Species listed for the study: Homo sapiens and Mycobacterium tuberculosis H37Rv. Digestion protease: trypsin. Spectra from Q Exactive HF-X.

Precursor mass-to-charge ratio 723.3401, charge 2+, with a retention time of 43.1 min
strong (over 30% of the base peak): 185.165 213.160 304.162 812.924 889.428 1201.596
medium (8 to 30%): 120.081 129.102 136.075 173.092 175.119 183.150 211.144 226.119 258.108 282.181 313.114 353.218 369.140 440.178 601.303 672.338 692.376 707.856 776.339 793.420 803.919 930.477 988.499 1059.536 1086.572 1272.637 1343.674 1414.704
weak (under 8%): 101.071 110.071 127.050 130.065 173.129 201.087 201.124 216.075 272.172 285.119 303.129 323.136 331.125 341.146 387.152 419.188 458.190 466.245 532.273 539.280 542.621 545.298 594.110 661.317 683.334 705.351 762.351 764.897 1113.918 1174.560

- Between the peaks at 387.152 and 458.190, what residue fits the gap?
  For a gap of 71.038, the match is alanine (A), with residue mass 71.037.

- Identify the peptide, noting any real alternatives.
  EAADAVLDEIN[Deamidated]ER (high, 99%)

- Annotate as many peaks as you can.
  173.092 = a2+ | 175.119 = y1+ | 201.087 = b2+ | 258.108 = internal-AAD | 304.162 = y2+ | 369.140 = b4-H2O+ | 387.152 = b4+ | 419.188 = y3+ | 440.178 = b5-H2O+ | 458.190 = b5+ | 532.273 = y4+ | 661.317 = y5+ | 776.339 = y6+ | 889.428 = y7+ | 988.499 = y8+ | 1059.536 = y9+ | 1174.560 = y10+

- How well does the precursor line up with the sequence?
  The error is -1.7 ppm relative to the theoretical m/z of 723.3414.

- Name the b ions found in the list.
  b2, b4 and b5.